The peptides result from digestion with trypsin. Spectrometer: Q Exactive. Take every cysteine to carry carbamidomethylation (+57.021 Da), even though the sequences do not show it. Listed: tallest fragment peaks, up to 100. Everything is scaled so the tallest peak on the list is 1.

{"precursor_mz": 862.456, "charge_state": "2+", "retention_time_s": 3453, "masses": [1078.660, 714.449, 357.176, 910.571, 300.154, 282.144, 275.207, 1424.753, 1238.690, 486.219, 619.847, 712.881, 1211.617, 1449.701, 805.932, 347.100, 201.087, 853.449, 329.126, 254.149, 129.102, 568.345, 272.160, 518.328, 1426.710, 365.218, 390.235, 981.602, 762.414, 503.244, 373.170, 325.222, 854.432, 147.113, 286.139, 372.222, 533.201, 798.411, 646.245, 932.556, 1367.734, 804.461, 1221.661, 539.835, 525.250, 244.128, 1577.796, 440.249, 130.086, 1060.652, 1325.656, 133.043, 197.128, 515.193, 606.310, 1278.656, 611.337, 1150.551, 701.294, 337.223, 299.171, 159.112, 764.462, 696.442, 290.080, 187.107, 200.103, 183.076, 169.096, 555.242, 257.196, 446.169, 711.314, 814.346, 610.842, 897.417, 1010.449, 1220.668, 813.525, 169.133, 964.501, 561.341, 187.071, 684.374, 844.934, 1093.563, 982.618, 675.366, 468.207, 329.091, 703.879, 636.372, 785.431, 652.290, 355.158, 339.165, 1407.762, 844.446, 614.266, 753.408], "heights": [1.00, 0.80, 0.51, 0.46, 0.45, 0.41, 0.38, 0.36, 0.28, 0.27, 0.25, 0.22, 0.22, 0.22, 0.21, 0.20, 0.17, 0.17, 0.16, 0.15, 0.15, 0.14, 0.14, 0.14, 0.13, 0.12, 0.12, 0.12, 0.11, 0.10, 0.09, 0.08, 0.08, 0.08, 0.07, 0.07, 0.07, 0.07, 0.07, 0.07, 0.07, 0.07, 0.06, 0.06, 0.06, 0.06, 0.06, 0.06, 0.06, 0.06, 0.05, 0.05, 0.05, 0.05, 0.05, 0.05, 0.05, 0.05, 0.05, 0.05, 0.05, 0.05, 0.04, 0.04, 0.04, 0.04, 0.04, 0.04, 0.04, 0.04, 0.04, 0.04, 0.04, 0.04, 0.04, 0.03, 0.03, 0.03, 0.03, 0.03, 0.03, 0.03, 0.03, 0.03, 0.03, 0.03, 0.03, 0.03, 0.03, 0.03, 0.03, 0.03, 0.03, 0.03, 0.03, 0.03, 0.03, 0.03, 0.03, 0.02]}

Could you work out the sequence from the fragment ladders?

The 2+ precursor ion, m/z 862.456, has neutral mass 1722.897 Da.

The y-ion series, read from the C-terminus, with a start of 19.018 (water plus a proton):
y1 147.113: +128.095 = K
y2 275.207: +128.094 = K
y3 390.235: +115.028 = D
y4 518.328: +128.093 = K
y6 714.449: +196.121 = a gap that fits P + V (order open)
y7 813.525: +99.076 = V
y8 910.571: +97.046 = P
y9 981.602: +71.031 = A
y10 1078.660: +97.058 = P
y11 1238.690: +160.030 = C(+57.02)
y12 1367.734: +129.044 = E
y13 1424.753: +57.019 = G
Gap between the last y ion and the whole peptide (MH+): 299.15 = a gap that fits L/I + W (order open)

b series, read from the N-terminus, beginning at a proton (1.007):
b2 201.087: +200.080 = a gap that fits A + E (order open)
b3 300.154: +99.067 = V
b4 357.176: +57.022 = G
b5 486.219: +129.043 = E
b6 646.245: +160.026 = C(+57.02)
b8 814.346: +168.101 = a gap that fits A + P (order open)
b ion 1449.701: +635.355 = a stretch of undetermined residues
b ion 1577.796: +128.095 = K
Beyond the last b ion, up to the whole peptide (MH+, less water): 128.10 = K

So far the sequence reads <gap 200.080>VGECPAPV<gap 196.121>KDKK, with masses in place of the unread parts.

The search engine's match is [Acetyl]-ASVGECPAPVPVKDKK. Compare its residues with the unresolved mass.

Gap 200.080 -> [Acetyl]-AS (200.080)
Gap 196.121 -> PV (196.121)
Its calculated mass is 1722.897 Da, and the precursor gives 1722.897.

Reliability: 99%
Fragment annotation:
- y10, 1078.660
- y6, 714.449
- b4, 357.176
- y8, 910.571
- b3, 300.154
- b3-H2O, 282.144
- y2, 275.207
- y13, 1424.753
- y11, 1238.690
- b5, 486.219
- y11²⁺, 619.847
- y13²⁺, 712.881
- b14, 1449.701
- y15²⁺, 805.932
- GEC internal, 347.100
- b2, 201.087
- parent-H2O²⁺, 853.449
- CPA internal, 329.126
- y1-H2O, 129.102
- PVKDK internal, 568.345
- a3, 272.160
- y4, 518.328
- PAPV internal, 365.218
- y3, 390.235
- y9, 981.602
- y14²⁺, 762.414
- SVGE internal, 373.170
- PVK internal, 325.222
- y1, 147.113
- VGE internal, 286.139
- y3-H2O, 372.222
- b6, 646.245
- y12, 1367.734
- y11-NH3, 1221.661
- y10²⁺, 539.835
- KD internal, 244.128
- b15, 1577.796
- PVKD internal, 440.249
- y1-NH3, 130.086
- y10-H2O, 1060.652
- immonium C(cam), 133.043
- PV internal, 197.128
- y11-NH3²⁺, 611.337
- SV-CO internal, 159.112
- y6-H2O, 696.442
- EC internal, 290.080
- SV internal, 187.107
- b2-H2O, 183.076
- PA internal, 169.096
- y2-H2O, 257.196
- VGEC internal, 446.169
- b8, 814.346
- y11-H2O²⁺, 610.842
- y11-H2O, 1220.668
- y7, 813.525
- PV-CO internal, 169.133
- PAPVPV internal, 561.341
- GE internal, 187.071
- y12²⁺, 684.374
- y12-H2O²⁺, 675.366
- b5-H2O, 468.207
- GEC-H2O internal, 329.091
- y13-H2O²⁺, 703.879
- PVPVKD internal, 636.372
- b4-H2O, 339.165
- y14-H2O²⁺, 753.408